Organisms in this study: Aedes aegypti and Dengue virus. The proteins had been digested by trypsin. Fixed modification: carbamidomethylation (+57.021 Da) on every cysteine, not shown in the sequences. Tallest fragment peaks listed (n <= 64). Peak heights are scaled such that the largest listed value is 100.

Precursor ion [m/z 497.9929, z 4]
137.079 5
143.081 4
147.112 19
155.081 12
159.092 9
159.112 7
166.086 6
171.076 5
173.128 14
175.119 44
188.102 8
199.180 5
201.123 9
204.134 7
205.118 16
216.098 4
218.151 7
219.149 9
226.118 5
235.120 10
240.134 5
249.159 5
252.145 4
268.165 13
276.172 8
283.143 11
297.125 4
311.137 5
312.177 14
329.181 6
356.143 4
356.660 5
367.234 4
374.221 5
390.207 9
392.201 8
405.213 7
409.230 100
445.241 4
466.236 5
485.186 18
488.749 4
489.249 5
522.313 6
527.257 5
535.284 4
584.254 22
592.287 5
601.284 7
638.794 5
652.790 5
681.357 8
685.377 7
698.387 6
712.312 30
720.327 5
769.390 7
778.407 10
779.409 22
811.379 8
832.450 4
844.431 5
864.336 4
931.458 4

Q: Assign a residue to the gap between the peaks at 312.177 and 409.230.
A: The residue matching the gap of 97.053 is proline (P), residue mass 97.053.

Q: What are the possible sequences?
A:
1. FKEWCDKYFYIPHR | 0.99

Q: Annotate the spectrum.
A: y1 +R 175.12 | y2 +H 312.18 | y3 +P 409.23 | y3^2 205.12 | y4 +I 522.31 | y5 +Y 685.38 | y6 +F 832.45 | b2 +FK 276.17 | b3 +E 405.21 | b9^2 652.79 | y3-17 392.20 | imm(W) 159.09

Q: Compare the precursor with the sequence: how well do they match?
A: m/z calculated: 497.9924. Resulting error: +1.1 ppm.